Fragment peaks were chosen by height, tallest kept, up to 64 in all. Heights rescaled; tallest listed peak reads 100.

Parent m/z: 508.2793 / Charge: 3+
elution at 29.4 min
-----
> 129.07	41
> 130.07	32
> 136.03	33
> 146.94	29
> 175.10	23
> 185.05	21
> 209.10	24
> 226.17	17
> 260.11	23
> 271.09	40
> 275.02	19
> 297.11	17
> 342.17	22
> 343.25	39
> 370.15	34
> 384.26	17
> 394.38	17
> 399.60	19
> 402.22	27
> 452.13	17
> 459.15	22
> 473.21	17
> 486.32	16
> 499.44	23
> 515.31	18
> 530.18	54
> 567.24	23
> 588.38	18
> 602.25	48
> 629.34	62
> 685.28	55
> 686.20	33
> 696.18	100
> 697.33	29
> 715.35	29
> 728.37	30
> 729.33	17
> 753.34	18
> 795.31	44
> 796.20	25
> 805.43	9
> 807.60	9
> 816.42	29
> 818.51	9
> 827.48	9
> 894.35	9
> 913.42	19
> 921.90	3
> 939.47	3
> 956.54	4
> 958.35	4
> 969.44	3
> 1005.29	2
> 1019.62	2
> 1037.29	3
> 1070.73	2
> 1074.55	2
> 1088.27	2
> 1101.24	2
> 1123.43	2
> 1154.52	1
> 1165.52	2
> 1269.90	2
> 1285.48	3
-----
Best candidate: HAQTEEVVVGNVIK (confidence 99%)
Elemental formula: C66H111N19O22; Calculated monoisotopic mass: 1521.8151 Da; Error: +0.6 ppm; Explained intensity: 43%; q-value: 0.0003; Observed mass: 1521.816 Da; Order not shown by the fragments: H1-A2, Q3-E5, N11-V12
Matched peaks: y1-H2O at 129.07; y1 at 146.94; b2 at 209.10; y2 at 260.11; y3-NH3 at 342.17; y4 at 473.21; y5 at 530.18; b5 at 567.24; y6 at 629.34; b6 at 696.18; b6 M+1 at 697.33; y7 at 728.37; y7 M+1 at 729.33; b7 at 795.31; b7 M+1 at 796.20; y8 at 827.48; b8 at 894.35; y9-NH3 at 939.47; y9 at 956.54

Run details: Sample organism: Xenopus laevis. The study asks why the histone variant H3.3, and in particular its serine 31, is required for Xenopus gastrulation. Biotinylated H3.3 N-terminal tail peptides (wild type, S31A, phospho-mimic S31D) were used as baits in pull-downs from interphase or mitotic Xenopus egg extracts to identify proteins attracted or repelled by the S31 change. Experimental condition: material: egg extract; extract: biotinylated H3.3 N-terminal tail peptide pull-down, streptavidin beads. The proteins underwent trypsin digestion. Fragment spectra were generated by HCD and measured on Orbitrap Fusion. Fragment tolerance: 0.5 m/z.